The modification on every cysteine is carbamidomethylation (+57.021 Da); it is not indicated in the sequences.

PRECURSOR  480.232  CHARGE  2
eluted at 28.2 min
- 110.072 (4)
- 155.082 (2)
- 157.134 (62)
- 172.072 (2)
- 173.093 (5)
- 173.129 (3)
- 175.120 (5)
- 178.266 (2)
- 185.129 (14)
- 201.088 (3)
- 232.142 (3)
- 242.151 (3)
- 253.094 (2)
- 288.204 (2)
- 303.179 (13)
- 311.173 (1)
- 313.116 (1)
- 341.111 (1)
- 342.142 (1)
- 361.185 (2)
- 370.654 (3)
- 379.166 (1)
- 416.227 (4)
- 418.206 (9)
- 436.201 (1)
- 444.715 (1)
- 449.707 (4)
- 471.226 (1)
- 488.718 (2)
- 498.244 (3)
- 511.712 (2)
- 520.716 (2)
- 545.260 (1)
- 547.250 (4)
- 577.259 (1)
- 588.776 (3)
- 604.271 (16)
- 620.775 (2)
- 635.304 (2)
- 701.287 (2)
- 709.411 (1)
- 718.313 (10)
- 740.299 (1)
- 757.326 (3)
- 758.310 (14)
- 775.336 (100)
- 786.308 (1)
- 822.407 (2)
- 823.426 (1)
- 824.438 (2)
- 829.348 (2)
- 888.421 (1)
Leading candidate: AIGNGEDAGR (0.99)
Modified residues: none; Formula: C37H62N14O16; Theoretical neutral mass: 958.4468 Da; Matched intensity: 79%; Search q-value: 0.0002; Source protein: DNA topoisomerase 1 (topA, Q2K9P9); Residues: 223-232
What each peak is:
a2	157.134
internal-GN	172.072
y1	175.120
b2	185.129
y2	232.142
b3	242.151
y3	303.179
y8-H2O 2+	379.166
y4	418.206
y9-NH3 2+	436.201
y9 2+	444.715
p-H2O 2+	471.226
y5	547.250
y6	604.271
y7-NH3	701.287
y7	718.313
y8-H2O	757.326
y8-NH3	758.310
y8	775.336
y9	888.421

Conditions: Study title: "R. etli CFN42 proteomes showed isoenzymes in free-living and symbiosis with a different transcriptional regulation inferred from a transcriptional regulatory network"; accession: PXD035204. Sample origin: Rhizobium etli CFN 42. Recorded for this sample: strain: CFN42; material: bacteroids from root nodules; setting: symbiosis with Phaseolus vulgaris; time: 18 days post-inoculation. Proteins were digested with trypsin. Instrument: LTQ; fragmentation: HCD.